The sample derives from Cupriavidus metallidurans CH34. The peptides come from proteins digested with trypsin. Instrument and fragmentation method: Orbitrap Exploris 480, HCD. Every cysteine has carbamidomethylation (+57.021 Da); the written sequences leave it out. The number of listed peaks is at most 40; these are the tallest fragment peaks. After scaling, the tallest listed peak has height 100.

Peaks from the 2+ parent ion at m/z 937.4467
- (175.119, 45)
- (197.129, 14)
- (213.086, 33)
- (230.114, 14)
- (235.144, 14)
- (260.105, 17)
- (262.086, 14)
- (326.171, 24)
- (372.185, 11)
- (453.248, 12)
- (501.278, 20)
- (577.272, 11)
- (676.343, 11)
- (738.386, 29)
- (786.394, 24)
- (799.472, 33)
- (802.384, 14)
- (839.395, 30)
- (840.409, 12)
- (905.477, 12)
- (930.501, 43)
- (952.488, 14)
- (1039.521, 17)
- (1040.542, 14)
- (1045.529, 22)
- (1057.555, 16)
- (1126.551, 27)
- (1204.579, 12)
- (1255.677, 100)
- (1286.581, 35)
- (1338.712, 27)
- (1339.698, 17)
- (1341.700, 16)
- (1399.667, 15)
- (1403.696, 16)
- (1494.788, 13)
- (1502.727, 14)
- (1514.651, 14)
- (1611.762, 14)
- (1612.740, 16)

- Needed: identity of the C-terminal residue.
  It is arginine (R).

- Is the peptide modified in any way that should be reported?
  No, none.

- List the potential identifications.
  VYPDLCSSIYVICER (almost certain)

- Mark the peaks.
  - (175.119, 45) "y1"
- (197.129, 14) "n/a"
- (213.086, 33) "n/a"
- (230.114, 14) "n/a"
- (235.144, 14) "a2"
- (260.105, 17) "n/a"
- (262.086, 14) "n/a"
- (326.171, 24) "internal PDL"
- (372.185, 11) "n/a"
- (453.248, 12) "n/a"
- (501.278, 20) "n/a"
- (577.272, 11) "y4"
- (676.343, 11) "y5"
- (738.386, 29) "n/a"
- (786.394, 24) "n/a"
- (799.472, 33) "n/a"
- (802.384, 14) "n/a"
- (839.395, 30) "n/a"
- (840.409, 12) "n/a"
- (905.477, 12) "n/a"
- (930.501, 43) "n/a"
- (952.488, 14) "y7"
- (1039.521, 17) "y8"
- (1040.542, 14) "n/a"
- (1045.529, 22) "n/a"
- (1057.555, 16) "n/a"
- (1126.551, 27) "y9"
- (1204.579, 12) "n/a"
- (1255.677, 100) "n/a"
- (1286.581, 35) "y10"
- (1338.712, 27) "n/a"
- (1339.698, 17) "n/a"
- (1341.700, 16) "n/a"
- (1399.667, 15) "y11"
- (1403.696, 16) "n/a"
- (1494.788, 13) "n/a"
- (1502.727, 14) "n/a"
- (1514.651, 14) "n/a"
- (1611.762, 14) "n/a"
- (1612.740, 16) "n/a"